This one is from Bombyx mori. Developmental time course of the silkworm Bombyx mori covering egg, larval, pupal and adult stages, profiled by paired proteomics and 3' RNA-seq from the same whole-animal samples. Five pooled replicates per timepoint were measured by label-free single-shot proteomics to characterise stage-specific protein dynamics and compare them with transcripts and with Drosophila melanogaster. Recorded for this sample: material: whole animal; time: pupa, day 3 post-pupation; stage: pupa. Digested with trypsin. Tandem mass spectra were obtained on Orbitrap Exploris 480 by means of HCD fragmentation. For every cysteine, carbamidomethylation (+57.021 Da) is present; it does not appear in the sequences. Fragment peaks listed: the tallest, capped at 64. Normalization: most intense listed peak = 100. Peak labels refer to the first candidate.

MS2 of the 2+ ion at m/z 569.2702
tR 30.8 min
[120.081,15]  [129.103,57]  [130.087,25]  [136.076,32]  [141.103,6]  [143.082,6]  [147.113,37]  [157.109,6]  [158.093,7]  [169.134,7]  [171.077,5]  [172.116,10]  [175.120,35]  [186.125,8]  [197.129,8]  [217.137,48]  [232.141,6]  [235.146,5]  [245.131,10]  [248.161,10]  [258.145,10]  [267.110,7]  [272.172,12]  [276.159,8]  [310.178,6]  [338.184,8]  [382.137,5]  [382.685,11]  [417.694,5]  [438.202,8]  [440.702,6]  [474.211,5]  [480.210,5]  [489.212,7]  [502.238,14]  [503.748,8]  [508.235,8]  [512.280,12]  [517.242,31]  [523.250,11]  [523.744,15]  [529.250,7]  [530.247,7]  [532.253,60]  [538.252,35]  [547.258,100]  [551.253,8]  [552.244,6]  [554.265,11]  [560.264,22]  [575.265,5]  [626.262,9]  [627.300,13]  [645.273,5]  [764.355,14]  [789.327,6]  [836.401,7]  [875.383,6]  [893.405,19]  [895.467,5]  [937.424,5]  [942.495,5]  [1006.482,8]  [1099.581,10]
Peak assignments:
147.11	y1 +K
248.16	y2 +T
512.28	y4 +YT
627.30	y5 +D
764.36	y6 +H
382.69	y6 2+
893.41	y7 +E
1006.48	y8 +L
503.75	y8 2+
245.13	b2 +ML
626.26	b5 +EHD
789.33	b6 +Y
129.10	y1-H2O
130.09	y1-NH3
875.38	y7-H2O
438.20	y7-H2O 2+
217.14	a2
560.26	p-H2O 2+
382.14	int EHD
136.08	imm. Y
Match: MLEHDYTTK (0.90)
PTMs: none
Chemical formula: C49H76N12O17S
Calculated monoisotopic mass: 1136.5172 Da
Share of listed intensity explained: 39%
Cleavages seen: 8 of 8
Precursor neutral mass: 1136.526 Da
Order not shown by the fragments: none